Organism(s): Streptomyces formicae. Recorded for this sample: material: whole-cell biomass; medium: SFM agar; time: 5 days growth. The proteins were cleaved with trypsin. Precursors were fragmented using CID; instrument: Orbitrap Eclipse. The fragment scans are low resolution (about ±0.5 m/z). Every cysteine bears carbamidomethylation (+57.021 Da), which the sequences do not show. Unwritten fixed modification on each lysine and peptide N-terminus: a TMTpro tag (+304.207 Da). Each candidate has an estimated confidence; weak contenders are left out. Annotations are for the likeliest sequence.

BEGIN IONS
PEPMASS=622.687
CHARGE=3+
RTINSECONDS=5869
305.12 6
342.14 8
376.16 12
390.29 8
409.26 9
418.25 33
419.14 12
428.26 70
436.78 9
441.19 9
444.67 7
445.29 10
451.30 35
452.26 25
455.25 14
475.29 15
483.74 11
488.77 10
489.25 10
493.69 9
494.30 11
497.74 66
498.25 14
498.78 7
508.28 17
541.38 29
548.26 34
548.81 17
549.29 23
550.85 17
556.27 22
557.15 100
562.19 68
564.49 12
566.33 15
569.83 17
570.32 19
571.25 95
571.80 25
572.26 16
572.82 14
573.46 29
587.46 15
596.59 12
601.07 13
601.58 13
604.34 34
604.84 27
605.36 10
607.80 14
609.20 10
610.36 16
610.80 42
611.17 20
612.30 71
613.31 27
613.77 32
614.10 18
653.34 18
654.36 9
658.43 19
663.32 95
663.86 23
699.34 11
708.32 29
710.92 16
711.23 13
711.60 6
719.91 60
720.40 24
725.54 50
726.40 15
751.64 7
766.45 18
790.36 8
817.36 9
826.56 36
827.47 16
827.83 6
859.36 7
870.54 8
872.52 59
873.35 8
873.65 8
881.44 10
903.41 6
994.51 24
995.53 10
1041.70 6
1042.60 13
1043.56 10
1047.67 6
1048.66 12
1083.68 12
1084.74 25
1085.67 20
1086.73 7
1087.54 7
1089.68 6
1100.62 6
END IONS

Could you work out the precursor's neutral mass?
1865.039 Da, where the mass equals 3 times (m/z − 1.00728).

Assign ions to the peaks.
y4 (428.26); y8^2+ (436.78); b7^2+ (497.74); y5 (541.38); y10^2+ (550.85); b8^2+ (571.25); y6 (612.30); y6 M+1 (613.31); b4 (653.34); b4 M+1 (654.36); b10^2+ (663.32); b11^2+ (719.91); y7 (725.54); y7 M+1 (726.40); b5 (766.45); y8 (872.52); y8 M+1 (873.35); b6 (881.44); b7 (994.51); b7 M+1 (995.53); y10 (1100.62)

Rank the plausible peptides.
GGSM[Oxidation]IDLFLAIPGVR - very high

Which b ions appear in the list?
b4, b5, b6, b7, b8, b10 and b11.

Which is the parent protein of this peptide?
Glycosyl hydrolase family 109 protein (KY5_0521, A0A291Q1E4), residues 92 to 106.

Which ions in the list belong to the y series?
y4, y5, y6, y7, y8 and y10.

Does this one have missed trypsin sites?
No missed cleavages.